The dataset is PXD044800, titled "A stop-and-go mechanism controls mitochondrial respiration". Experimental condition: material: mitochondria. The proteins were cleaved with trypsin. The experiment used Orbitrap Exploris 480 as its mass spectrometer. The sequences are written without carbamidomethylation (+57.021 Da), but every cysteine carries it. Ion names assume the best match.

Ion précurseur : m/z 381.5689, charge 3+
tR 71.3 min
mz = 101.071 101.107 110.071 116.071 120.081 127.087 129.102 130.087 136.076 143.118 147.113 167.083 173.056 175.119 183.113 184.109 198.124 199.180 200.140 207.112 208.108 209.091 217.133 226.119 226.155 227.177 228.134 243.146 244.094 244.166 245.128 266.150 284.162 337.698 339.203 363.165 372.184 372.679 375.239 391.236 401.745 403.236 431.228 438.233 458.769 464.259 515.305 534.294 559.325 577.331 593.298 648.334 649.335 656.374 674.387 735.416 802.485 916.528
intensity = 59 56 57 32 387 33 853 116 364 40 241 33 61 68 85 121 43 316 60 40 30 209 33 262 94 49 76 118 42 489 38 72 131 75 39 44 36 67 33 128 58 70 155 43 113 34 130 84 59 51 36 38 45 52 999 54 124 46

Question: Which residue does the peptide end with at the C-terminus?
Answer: K = lysine.

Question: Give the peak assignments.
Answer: 147.113 y1, 244.166 y2, 391.236 y3, 577.331 y5, 674.387 y6, 337.698 y6 2+, 802.485 y7, 401.745 y7 2+, 916.528 y8, 458.769 y8 2+, 515.305 y9 2+, 227.177 b2, 129.102 y1-H2O, 130.087 y1-NH3, 559.325 y5-H2O, 656.374 y6-H2O, 226.155 b4-H2O 2+, 199.180 a2, 200.140 internal-LN-CO, 217.133 internal-FP-CO, 228.134 internal-LN, 243.146 internal-NK, 245.128 internal-FP, 266.150 internal-PSV-H2O, 284.162 internal-PSV, 431.228 internal-PSVF, 101.107 imm K, 120.081 imm F

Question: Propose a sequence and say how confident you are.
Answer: LLNKPSVFPK
Confidence: very high

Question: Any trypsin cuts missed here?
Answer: Zero missed sites.

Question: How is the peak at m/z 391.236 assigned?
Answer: m/z 391.236, ion y3, the last 3 residues (FPK), charge 1+.

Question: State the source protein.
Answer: Large ribosomal subunit protein mL60 (MRPL31, P14063), residues 80 to 89.